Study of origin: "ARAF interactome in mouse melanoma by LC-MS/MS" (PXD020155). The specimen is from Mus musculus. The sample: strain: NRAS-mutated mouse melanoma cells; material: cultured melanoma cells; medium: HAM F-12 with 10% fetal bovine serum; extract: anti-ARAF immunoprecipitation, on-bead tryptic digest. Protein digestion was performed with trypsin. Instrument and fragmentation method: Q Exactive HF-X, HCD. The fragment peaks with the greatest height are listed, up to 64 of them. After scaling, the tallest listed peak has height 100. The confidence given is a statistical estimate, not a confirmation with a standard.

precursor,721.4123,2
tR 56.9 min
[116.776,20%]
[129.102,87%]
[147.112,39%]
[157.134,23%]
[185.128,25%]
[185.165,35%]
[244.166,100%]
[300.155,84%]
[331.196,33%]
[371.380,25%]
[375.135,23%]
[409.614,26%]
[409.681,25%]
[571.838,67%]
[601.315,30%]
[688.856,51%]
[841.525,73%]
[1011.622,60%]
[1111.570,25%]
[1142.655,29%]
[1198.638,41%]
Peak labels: {"y2": 244.166, "y1-H2O": 129.102, "b3": 300.155, "y8": 841.525, "y11^2+": 571.838, "y10": 1011.622, "y1": 147.112, "y3": 331.196, "y11": 1142.655, "b2": 185.128, "internal-ADMG": 375.135, "a2": 157.134}
Sequence: LADMGIAIRVASPK
How sure: 0.99
Lower-ranked matches: none close
Formula: C63H112N18O18S
Calculated monoisotopic mass: 1440.8123 Da
Matched intensity: 70%
Organism: Mus musculus
Measured neutral mass: 1440.810 Da